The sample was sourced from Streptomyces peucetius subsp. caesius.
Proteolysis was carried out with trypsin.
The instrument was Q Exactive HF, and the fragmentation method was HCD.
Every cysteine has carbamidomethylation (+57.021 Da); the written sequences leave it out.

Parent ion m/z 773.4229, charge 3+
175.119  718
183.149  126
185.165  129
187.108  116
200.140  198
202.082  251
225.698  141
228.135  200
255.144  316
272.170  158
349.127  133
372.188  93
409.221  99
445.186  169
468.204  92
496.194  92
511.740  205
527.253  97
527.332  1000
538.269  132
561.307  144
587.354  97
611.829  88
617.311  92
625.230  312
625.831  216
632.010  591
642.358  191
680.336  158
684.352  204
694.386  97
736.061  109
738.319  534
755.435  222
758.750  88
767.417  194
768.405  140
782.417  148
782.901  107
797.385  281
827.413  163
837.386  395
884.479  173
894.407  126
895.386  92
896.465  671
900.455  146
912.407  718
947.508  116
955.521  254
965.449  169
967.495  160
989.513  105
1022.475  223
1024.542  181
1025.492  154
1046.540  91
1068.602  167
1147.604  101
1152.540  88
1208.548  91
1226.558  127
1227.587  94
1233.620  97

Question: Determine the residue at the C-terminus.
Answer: The residue is arginine (R).

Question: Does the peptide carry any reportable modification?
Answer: No modification to report.

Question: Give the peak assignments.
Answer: y1+ 175.119, a2+ 183.149, y2-NH3+ 255.144, y2+ 272.170, y5+ 527.332, b10++ 561.307, b11-NH3++ 617.311, b11++ 625.831, y6+ 642.358, y7+ 755.435, p-H2O+++ 767.417, b14++ 782.417, y15-NH3++ 782.901, y8+ 884.479, b16++ 896.465, y17++ 947.508, y9+ 955.521, b18++ 967.495, y10+ 1068.602, b11-NH3+ 1233.620

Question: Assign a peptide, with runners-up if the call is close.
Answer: LPVDRRPTGEEIAELDAALPR 99%

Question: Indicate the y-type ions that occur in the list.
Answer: y1, y2, y5, y6, y7, y8, y9, y10 and y17.

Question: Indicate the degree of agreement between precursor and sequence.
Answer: theoretical_mz=773.4203; error=+3.4 ppm.

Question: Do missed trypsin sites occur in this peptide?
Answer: The chain stayed uncut after R5, which makes 1.

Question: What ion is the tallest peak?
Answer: What appears at m/z 527.332 is y5+, namely the last 5 residues (AALPR), charge 1+.